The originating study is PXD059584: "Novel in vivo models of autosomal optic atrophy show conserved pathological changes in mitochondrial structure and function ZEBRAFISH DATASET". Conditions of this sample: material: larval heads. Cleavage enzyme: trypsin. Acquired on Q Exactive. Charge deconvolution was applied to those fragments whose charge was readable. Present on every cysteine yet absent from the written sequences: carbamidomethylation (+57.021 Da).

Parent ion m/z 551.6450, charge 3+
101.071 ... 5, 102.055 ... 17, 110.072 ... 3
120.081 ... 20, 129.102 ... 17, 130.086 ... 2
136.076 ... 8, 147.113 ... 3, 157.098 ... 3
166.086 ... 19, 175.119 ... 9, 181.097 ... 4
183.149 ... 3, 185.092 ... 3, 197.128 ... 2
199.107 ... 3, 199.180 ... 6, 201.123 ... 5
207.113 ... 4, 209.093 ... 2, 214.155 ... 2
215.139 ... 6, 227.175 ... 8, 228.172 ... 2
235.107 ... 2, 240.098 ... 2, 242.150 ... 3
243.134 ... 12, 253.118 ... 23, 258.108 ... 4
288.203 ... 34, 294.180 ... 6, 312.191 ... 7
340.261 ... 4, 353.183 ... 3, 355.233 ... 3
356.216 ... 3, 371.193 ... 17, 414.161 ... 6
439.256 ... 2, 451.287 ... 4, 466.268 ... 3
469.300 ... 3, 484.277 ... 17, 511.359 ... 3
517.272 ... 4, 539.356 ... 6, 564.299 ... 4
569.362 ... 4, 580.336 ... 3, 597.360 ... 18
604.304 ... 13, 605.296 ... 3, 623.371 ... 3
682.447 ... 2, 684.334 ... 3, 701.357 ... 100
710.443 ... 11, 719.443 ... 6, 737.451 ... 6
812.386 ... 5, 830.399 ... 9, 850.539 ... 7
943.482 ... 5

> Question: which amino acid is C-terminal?
Arginine, symbol R.

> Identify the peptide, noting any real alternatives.
LEQILILEPSNDLR
Match confidence: firm

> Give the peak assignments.
immonium Q 101.071; immonium E 102.055; PS-CO internal 157.098; y1 175.119; PS internal 185.092; IL-CO internal 199.180; QI-CO internal 214.155; a2 215.139; IL internal 227.175; EQ-H2O internal 240.098; QI internal 242.150; b2 243.134; EQ internal 258.108; y2 288.203; ILI internal 340.261; b3-H2O 353.183; QIL internal 355.233; ILE internal 356.216; b3 371.193; PSND internal 414.161; b4-H2O 466.268; LILE internal 469.300; b4 484.277; y4 517.272; a5 569.362; b5-NH3 580.336; b5 597.360; y5 604.304; a6 682.447; y6-NH3 684.334; y6 701.357; b6 710.443; y7-H2O 812.386; y7 830.399; y8 943.482

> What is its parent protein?
Vesicle-associated membrane protein-associated protein A (vapa, A0AC36K3U2), residues 4 to 17.

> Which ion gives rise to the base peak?
m/z 701.357 is y6: the last 6 residues (PSNDLR), charge 1+.

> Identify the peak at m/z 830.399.
m/z 830.399 = y7; the last 7 residues (EPSNDLR), charge 1+.

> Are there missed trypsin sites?
Zero.